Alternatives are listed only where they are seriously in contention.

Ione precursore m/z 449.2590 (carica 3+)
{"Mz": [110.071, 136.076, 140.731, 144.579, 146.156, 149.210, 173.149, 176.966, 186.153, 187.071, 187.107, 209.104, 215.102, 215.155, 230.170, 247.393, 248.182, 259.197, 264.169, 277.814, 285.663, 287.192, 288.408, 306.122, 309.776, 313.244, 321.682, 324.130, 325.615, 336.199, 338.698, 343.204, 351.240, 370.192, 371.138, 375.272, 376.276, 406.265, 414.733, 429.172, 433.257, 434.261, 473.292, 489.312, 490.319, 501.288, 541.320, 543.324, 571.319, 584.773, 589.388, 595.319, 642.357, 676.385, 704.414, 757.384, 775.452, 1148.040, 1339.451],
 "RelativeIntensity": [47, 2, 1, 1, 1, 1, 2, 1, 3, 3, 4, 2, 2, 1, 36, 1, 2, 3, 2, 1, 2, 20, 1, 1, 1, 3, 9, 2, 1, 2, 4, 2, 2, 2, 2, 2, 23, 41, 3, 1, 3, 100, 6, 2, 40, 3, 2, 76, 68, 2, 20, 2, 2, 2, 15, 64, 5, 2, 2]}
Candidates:
1) [TMT6plex]-GFHADVNK[TMT6plex] - 99%
Elemental formula: C55[13C]8H98N14[15N]2O16 | Precursor error: -0.3 ppm | Intensity explained: 90% | Cleavages seen: 7 of 7 | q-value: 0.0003 | Order not shown by the fragments: none
Matched peaks: imm H 110.07, internal-AD 187.07, internal-DV-CO 187.11, internal-HA 209.10, internal-DV 215.10, tag ion 230.17, a1 259.20, b1 287.19, b4 2+ 321.68, internal-HAD 324.13, b5-H2O 2+ 370.19, y1 376.28, a2 406.27, b2 434.26, y2-NH3 473.29, y2 490.32, a3 543.32, b3 571.32, y3 589.39, b4 642.36, y4 704.41, b5 757.38, y5 775.45

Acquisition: Organism of origin: Canis lupus familiaris. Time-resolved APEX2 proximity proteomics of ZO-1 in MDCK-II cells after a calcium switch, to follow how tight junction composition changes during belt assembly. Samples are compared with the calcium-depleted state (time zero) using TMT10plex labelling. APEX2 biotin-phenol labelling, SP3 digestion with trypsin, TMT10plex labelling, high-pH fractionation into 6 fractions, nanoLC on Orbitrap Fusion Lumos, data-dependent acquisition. Recorded for this sample: strain: MDCK-II. Proteolysis was carried out with trypsin. Analysis was carried out on Orbitrap Fusion Lumos.